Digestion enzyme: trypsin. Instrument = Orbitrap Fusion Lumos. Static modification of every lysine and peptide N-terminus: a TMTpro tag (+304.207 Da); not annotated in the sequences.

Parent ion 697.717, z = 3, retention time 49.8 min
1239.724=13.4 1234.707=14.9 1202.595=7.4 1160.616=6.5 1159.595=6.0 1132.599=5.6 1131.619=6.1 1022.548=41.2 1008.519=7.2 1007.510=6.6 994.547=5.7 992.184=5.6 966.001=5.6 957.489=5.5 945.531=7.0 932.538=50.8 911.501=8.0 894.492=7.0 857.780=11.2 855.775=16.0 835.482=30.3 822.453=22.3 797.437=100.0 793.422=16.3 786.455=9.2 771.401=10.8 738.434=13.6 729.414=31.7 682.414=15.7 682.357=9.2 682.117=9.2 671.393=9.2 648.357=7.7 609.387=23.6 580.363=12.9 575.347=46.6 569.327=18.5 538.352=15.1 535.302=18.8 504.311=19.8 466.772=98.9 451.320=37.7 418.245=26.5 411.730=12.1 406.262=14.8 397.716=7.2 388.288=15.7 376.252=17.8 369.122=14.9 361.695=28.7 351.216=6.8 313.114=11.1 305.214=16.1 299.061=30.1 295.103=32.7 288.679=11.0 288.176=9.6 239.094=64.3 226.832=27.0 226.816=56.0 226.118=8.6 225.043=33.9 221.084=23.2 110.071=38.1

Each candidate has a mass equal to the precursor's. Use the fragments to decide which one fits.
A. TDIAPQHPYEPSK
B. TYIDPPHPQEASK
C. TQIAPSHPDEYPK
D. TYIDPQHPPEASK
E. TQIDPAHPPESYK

D - TYIDPQHPPEASK. Matches among the b and y ions: 3 for A, 9 for B, 2 for C, 15 for D and 3 for E.

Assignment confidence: almost certain
Fragment ions: y1 at 451.320, y2 at 538.352, y3 at 609.387, y4 at 738.434, y5 at 835.482, y5(2+) at 418.245, y6 at 932.538, y6(2+) at 466.772, y7(2+) at 535.302, b1 at 406.262, b2 at 569.327, b3 at 682.414, b4 at 797.437, b5 at 894.492, b6 at 1022.548, a6 at 994.547, int PQ at 226.118, H immonium at 110.071, whole tag at 305.214